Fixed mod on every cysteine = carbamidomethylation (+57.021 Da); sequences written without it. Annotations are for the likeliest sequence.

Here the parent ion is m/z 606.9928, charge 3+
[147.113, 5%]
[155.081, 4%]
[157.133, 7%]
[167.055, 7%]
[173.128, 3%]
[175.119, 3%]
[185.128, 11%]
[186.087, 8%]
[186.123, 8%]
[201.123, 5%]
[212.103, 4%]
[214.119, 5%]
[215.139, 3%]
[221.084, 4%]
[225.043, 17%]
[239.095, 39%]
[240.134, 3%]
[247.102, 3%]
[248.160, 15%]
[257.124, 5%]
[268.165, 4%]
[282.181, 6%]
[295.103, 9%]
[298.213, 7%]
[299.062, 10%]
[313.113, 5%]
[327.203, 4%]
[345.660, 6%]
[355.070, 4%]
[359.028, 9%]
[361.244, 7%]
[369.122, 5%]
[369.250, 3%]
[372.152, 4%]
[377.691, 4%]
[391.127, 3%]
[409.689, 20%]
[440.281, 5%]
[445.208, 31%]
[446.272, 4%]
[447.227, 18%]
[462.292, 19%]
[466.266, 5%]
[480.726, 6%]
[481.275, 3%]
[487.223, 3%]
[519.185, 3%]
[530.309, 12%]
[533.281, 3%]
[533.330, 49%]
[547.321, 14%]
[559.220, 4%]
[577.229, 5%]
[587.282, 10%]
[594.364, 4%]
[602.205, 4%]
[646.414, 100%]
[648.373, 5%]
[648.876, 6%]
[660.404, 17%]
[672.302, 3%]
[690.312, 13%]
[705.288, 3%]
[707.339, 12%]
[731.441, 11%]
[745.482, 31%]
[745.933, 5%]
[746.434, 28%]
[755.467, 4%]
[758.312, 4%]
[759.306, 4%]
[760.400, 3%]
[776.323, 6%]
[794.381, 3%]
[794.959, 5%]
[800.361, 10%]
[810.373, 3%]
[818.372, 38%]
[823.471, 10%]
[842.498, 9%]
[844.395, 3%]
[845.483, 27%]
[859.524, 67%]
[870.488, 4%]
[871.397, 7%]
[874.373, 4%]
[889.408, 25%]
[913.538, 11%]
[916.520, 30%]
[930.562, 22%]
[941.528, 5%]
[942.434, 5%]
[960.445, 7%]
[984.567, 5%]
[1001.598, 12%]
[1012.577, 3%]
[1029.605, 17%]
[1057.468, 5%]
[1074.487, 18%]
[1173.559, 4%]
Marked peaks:
147.113,y1+ +K
248.160,y2+ +T
361.244,y3+ +I
462.292,y4+ +T
533.330,y5+ +A
646.414,y6+ +L
745.482,y7+ +V
859.524,y8+ +N
930.562,y9+ +A
1001.598,y10+ +A
760.400,y15++
201.123,b2+ +IS
447.227,b4+ +VM(ox)
690.312,b7+ +GGE
818.372,b8+ +Q
889.408,b9+ +A
960.445,b10+ +A
1074.487,b11+ +N
1173.559,b12+ +V
842.498,y8-NH3+
913.538,y9-NH3+
984.567,y10-NH3+
282.181,b3-H2O+
672.302,b7-H2O+
800.361,b8-H2O+
871.397,b9-H2O+
942.434,b10-H2O+
1057.468,b11-NH3+
173.128,a2+
157.133,int LA-CO
185.128,int LA
186.087,int AN
186.123,int NV-CO
214.119,int NV
215.139,int TI
257.124,int AAN
327.203,int NVL
372.152,int GGEQ
391.127,int M(ox)GGE
Best match: ISVM(ox)GGEQAANVLATITK - confident, 99%
Mods: oxidation on M4; Elemental formula: C77H135N21O27S; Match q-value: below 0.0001; Source protein: Methylcrotonoyl-CoA carboxylase beta chain, mitochondrial (MCCC2, Q9HCC0); Protein positions: 470-487; Observed mass: 1817.957 Da

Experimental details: Source organism: Homo sapiens. Recorded for this sample: strain: JVM2; material: nuclear protein extract; genotype: BioID2 only (control); treatment: doxycycline 0.1 ug/mL and biotin 50 uM; time: 24 h; extract: streptavidin pull-down of biotinylated proteins. enzyme=trypsin. Instrument: Orbitrap Fusion Lumos, HCD.